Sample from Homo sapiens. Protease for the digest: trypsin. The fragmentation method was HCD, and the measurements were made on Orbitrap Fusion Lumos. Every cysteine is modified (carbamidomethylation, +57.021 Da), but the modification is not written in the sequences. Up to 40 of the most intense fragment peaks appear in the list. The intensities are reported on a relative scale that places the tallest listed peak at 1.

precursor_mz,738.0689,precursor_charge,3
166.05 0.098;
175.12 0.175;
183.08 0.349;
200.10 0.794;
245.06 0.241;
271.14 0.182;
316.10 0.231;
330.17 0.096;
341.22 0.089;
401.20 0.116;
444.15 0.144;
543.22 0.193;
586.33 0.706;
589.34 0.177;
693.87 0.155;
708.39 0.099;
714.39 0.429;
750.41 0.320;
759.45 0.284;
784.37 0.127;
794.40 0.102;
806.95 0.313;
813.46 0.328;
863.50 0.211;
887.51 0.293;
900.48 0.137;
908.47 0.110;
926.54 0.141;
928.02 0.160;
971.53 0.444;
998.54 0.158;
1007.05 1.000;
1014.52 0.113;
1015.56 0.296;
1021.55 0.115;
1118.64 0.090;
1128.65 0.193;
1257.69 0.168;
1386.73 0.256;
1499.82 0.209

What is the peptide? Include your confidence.
AQASEILLEELQQGLSQAKR (prob. 0.99)

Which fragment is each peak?
175.12 (y1), 183.08 (b2-NH3), 200.10 (b2), 271.14 (b3), 330.17 (SEI internal), 401.20 (ASEI internal), 589.34 (y5), 693.87 (y12²⁺), 714.39 (y19³⁺), 750.41 (y13²⁺), 759.45 (y7), 806.95 (y14²⁺), 863.50 (y15²⁺), 887.51 (y8), 928.02 (y16²⁺), 971.53 (y17²⁺), 998.54 (y9-NH3), 1007.05 (y18²⁺), 1015.56 (y9), 1128.65 (y10), 1257.69 (y11), 1386.73 (y12), 1499.82 (y13)